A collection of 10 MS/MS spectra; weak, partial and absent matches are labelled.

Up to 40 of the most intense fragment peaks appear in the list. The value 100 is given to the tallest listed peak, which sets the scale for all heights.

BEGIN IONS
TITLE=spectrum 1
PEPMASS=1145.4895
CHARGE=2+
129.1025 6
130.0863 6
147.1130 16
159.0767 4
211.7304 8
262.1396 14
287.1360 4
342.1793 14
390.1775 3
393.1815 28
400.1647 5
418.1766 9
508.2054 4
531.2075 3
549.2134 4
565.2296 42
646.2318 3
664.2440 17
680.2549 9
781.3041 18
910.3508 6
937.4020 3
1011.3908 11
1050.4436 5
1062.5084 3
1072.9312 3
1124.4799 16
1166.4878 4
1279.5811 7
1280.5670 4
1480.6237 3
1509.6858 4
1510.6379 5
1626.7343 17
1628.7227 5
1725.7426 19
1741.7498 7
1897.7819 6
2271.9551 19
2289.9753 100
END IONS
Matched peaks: 147.1130 y1, 262.1396 y2, 393.1815 y3, 508.2054 y4, 565.2296 y5, 680.2549 y6, 781.3041 y7, 910.3508 y8, 1011.3908 y9, 1124.4799 y10, 159.0767 b2, 287.1360 b4, 418.1766 b5, 549.2134 b6, 664.2440 b7, 129.1025 y1-18, 130.0863 y1-17, 400.1647 b5-18, 531.2075 b6-18, 646.2318 b7-18
Putative peptide: TGAGMMDC[+71.0371]KKALTETDGDMDK as its M+1 isotope [fairly confident, 90%]
Protein: Elongation factor Ts (tsf, P80700)

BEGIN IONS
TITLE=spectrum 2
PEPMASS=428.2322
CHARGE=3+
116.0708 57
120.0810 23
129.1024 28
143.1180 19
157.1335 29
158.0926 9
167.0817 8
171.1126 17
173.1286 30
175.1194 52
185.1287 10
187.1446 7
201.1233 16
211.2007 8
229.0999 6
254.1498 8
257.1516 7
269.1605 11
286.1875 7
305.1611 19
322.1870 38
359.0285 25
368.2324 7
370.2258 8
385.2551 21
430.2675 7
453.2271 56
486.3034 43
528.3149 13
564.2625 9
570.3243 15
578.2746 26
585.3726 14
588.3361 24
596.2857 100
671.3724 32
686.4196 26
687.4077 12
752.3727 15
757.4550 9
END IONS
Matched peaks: 175.1194 y1, 322.1870 y2, 453.2271 y3, 596.2857 y4, 752.3727 y6, 430.2675 b4, 588.3361 b6, 687.4077 b7, 158.0926 y1-17, 305.1611 y2-17, 578.2746 y4-18, 257.1516 b5-18^2, 570.3243 b6-18, 173.1286 int TV-28, 201.1233 int TV, 120.0810 F immonium
Putative peptide: KTTVTGVE[+14.0157]MFR [fairly confident, 90%]
Molecular formula: C56H95N15O17S | Explained intensity: 52% | Protein: Elongation factor Tu (tuf, P33166)

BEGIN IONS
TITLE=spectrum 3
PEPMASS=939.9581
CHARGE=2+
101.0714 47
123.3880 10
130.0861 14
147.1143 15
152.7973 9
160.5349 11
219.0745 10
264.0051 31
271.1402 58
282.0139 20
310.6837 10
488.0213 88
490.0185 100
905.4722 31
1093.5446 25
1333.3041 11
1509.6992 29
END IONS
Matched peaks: 147.1143 y1, 905.4722 y8, 1093.5446 y10, 1509.6992 y14, 271.1402 b3, 130.0861 y1-17, 101.0714 Q immonium
Putative peptide: AAQVSEEASTPQGFN[+0.9840]TLK [tentative, 50%]; else AAQVSEEASTPQ[+0.9840]GFNTLK [doubtful, 35%]
Protein: General stress protein 13 (yugI, P80870)

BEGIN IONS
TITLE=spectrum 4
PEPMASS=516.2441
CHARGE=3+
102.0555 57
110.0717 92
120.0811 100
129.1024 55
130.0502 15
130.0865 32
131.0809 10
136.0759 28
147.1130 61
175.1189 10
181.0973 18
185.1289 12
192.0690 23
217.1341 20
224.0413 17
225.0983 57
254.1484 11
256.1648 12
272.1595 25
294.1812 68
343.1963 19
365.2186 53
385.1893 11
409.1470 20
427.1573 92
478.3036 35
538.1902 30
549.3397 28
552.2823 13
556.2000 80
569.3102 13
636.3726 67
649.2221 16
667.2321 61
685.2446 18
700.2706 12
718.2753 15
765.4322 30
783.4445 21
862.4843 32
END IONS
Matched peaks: 147.1130 y1, 294.1812 y2, 365.2186 y3, 478.3036 y4, 549.3397 y5, 636.3726 y6, 783.4445 y7, 225.0983 b2, 427.1573 b4, 556.2000 b5, 667.2321 b6, 129.1024 y1-18, 130.0865 y1-17, 765.4322 y7-18, 862.4843 y8-18, 409.1470 b4-18, 538.1902 b5-18, 649.2221 b6-18, 185.1289 int AL, 254.1484 int SAL-18, 256.1648 int ALA, 272.1595 int SAL, 343.1963 int SALA, 102.0555 E immonium, 110.0717 H immonium, 120.0811 F immonium
Putative peptide: HSSDEE[-18.0106]PFSALAFK [leaning, 70%]; else HSSDE[-18.0106]EPFSALAFK [doubtful, 5%]

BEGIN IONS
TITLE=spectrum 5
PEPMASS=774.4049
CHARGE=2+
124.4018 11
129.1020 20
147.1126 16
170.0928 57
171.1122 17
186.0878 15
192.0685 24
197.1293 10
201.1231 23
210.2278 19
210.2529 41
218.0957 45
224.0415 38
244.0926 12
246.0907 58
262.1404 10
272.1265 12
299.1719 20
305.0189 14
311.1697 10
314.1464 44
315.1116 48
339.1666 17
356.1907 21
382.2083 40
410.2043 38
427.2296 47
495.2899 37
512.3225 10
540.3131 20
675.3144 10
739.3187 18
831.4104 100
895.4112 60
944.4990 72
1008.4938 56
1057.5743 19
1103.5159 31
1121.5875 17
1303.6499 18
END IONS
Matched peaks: 739.3187 y6, 895.4112 y8, 1008.4938 y9, 1121.5875 y10, 171.1122 b2, 356.1907 b4, 427.2296 b5, 540.3131 b6, 831.4104 y8-64, 944.4990 y9-64, 1057.5743 y10-64, 339.1666 b4-17, 410.2043 b5-17, 299.1719 int NAI, 314.1464 int GANA
Putative peptide: LGANAILGVSM[+15.9949]AC[+71.0371]AR[+14.0157] [doubtful, 35%]

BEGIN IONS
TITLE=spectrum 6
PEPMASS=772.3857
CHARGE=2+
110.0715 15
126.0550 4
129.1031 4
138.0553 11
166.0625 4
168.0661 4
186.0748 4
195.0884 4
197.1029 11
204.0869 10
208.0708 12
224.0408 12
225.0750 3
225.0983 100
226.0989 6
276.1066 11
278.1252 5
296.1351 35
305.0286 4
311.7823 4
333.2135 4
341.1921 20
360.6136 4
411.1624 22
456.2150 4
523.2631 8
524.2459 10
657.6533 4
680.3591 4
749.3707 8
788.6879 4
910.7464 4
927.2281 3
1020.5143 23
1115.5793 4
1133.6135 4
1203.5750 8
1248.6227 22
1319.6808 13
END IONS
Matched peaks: 341.1921 y3, 456.2150 y4, 749.3707 y7, 1020.5143 y10, 1133.6135 y11, 1248.6227 y12, 1319.6808 y13, 225.0983 b2, 296.1351 b3, 411.1624 b4, 524.2459 b5, 1203.5750 b12, 129.1031 y1-18, 1115.5793 y11-18, 278.1252 b3-18, 197.1029 a2, 195.0884 int GH, 110.0715 H immonium, 226.0989 b2 iso1
Putative peptide: SHAN[+0.9840]IGTIGHVDHGK [confident, 99%]
Molecular formula: C65H102N22O22 | Explained intensity: 73% | Protein: Elongation factor Tu (tuf, P33166)

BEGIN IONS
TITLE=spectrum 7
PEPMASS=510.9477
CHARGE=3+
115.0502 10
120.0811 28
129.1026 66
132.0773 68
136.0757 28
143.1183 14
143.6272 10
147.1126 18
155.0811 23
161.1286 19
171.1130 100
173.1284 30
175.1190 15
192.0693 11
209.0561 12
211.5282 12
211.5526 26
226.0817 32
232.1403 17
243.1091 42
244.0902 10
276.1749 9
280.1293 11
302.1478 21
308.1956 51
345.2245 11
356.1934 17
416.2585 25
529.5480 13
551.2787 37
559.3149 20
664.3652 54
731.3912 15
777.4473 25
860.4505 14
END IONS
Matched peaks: 175.1190 y1, 232.1403 y2, 345.2245 y3, 416.2585 y4, 559.3149 y5, 731.3912 y7, 860.4505 y8, 171.1130 b2, 143.1183 a2, 302.1478 int PGF, 120.0811 F immonium
Putative peptide: LGAPGFKETAE[+14.0157]ALGR [fairly confident, 90%]
Molecular formula: C68H111N19O21 | Explained intensity: 30% | Protein: Glycine--tRNA ligase beta subunit (glyS, P54381)

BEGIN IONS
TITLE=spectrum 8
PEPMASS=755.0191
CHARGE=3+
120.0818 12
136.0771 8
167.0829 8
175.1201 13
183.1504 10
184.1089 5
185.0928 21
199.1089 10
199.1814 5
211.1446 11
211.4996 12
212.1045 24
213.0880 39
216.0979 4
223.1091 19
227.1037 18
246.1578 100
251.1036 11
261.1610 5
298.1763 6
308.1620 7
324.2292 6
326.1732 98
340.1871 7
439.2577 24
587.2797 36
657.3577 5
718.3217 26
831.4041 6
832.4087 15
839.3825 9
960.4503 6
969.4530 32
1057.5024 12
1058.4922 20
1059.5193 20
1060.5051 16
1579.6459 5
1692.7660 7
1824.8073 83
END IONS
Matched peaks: 175.1201 y1, 246.1578 y2, 587.2797 y5, 718.3217 y6, 831.4041 y7, 839.3825 y15^2, 1824.8073 y16, 969.4530 y17^2, 213.0880 b2, 326.1732 b3, 439.2577 b4, 657.3577 b6, 960.4503 y17-18^2, 308.1620 b3-18, 185.0928 a2, 298.1763 a3, 183.1504 int PI-28, 184.1089 int NP-28, 199.1089 int PE-28, 211.1446 int PI, 212.1045 int NP, 227.1037 int PE, 261.1610 int IF, 324.2292 int PII, 120.0818 F immonium
Putative peptide: DPIIFAMANPNPEIMPEDAR with a sodium ion in place of a proton (+21.982 Da); the site is not settled [fairly confident, 90%]
Protein: Bifunctional malic/malolactic enzyme (ytsJ, O34962)

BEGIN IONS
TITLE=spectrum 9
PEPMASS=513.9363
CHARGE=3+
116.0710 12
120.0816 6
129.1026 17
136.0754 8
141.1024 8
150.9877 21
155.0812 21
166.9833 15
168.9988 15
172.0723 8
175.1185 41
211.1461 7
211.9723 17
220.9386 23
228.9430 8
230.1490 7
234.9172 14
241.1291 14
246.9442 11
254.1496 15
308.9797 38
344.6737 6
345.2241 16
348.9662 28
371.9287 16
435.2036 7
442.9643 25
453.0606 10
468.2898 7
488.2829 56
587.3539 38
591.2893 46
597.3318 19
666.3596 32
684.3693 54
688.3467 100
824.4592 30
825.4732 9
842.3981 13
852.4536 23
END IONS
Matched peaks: none
Putative peptide: not identified

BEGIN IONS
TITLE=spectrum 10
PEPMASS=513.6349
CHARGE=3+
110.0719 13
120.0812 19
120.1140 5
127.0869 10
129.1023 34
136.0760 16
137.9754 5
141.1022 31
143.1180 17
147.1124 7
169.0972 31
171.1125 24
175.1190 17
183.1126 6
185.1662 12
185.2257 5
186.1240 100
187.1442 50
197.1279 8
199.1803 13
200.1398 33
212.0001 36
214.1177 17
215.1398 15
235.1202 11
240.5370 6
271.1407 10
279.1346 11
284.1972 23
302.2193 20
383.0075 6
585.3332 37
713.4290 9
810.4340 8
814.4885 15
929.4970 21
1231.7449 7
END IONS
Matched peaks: 175.1190 y1, 585.3332 y5, 713.4290 y6, 814.4885 y7, 929.4970 y8, 214.1177 b2, 271.1407 b3, 186.1240 a2, 284.1972 int GIL
Putative peptide: NVGILLDTKGPE[+14.0157]IR [fairly confident, 85%]
Molecular formula: C68H119N19O21 | Explained intensity: 35% | Protein: Pyruvate kinase (pyk, P80885)

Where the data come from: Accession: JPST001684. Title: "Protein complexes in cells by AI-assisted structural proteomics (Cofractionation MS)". The sample was sourced from Bacillus subtilis subsp. subtilis str. 168. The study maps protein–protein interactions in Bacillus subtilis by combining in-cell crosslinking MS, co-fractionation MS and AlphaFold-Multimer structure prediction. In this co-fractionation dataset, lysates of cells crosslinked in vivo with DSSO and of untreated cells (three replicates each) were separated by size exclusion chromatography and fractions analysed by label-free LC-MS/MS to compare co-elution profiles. The digest was prepared with trypsin. Acquisition was done on Q Exactive.